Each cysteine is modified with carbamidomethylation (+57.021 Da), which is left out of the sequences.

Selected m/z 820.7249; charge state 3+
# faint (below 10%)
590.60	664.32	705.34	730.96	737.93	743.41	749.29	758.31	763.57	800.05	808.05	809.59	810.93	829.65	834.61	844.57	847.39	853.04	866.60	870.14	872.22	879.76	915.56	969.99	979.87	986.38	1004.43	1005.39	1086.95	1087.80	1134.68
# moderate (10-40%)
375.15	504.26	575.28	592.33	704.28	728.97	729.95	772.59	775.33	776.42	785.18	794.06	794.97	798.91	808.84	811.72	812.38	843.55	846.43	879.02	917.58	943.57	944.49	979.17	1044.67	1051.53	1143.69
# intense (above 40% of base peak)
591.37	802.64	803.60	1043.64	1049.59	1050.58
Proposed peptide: RAEAAAAESAAAEGAESAAAEAESLR
ID confidence: 99%
Modified residues: none
Formula: C98H162N32O42
Theoretical neutral mass: 2459.1524 Da
Explained intensity: 45%
Backbone bonds with an ion: 11 of 25
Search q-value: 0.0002
From protein: Uncharacterized protein (CHLRE_07g336750v5, A0A2K3DKA0)
Protein positions: 2941-2966
Precursor neutral mass: 2459.153 Da
Annotated peaks:
375.15 y3
504.26 y4
575.28 y5
704.28 y6
775.33 y7
846.43 y8
1004.43 y10
802.64 y17 2+
664.32 b15 2+
728.97 b16 2+
772.59 b17 2+
808.05 b18 2+
843.55 b19 2+
879.02 b20 2+
943.57 b21 2+
979.17 b22 2+
1043.64 b23 2+
1086.95 b24 2+
986.38 y10-H2O
591.37 b13-H2O 2+
798.91 b18-H2O 2+
969.99 b22-H2O 2+
1143.69 b25 2+ or y25-H2O 2+
705.34 y6 iso1
847.39 y8 iso1

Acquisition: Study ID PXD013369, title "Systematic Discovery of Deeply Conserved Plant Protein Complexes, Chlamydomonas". Derived from Chlamydomonas reinhardtii. The sample: run type: fraction series; strain: UTEX 2337 (cell wall-less); material: whole cells; extract: nuclear extract (CelLytic PN kit); method: size exclusion fractionation (BioSep-SEC-s4000), Orbitrap Fusion; fraction: 14. Enzyme used for proteolysis: trypsin. Fragment tolerance: 0.5 m/z.